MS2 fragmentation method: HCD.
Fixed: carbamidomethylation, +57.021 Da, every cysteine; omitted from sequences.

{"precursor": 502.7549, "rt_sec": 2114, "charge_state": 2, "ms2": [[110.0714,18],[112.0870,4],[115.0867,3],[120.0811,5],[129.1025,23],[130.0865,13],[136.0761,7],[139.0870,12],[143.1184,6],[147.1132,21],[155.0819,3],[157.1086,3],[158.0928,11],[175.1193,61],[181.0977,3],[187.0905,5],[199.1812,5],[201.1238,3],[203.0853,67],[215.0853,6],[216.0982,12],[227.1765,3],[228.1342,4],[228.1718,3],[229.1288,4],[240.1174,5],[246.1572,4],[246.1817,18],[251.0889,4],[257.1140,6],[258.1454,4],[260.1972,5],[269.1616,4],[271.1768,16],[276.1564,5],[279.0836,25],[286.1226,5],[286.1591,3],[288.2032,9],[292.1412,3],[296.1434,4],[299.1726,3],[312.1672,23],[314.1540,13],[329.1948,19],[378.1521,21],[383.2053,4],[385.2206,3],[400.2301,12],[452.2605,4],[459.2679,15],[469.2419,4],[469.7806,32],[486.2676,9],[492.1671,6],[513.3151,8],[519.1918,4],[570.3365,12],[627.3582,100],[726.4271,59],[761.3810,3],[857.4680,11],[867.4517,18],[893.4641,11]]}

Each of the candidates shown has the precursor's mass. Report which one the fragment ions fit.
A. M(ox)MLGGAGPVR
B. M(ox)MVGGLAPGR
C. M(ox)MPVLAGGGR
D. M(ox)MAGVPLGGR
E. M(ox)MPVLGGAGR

Candidate B: M(ox)MVGGLAPGR.

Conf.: 0.95
Assignments: {"112.0870": "Imm-R-NH3", "155.0819": "PG internal", "157.1086": "y1-H2O", "158.0928": "y1-NH3", "175.1193": "y1", "215.0853": "b2-CH4SO", "228.1342": "GGL internal", "251.0889": "a2", "279.0836": "b2", "299.1726": "GGLA internal", "312.1672": "y3-NH3", "314.1540": "b3-CH4SO", "329.1948": "y3", "378.1521": "b3", "383.2053": "y4-NH3", "400.2301": "y4", "513.3151": "y5", "570.3365": "y6", "627.3582": "y7", "726.4271": "y8", "857.4680": "y9"}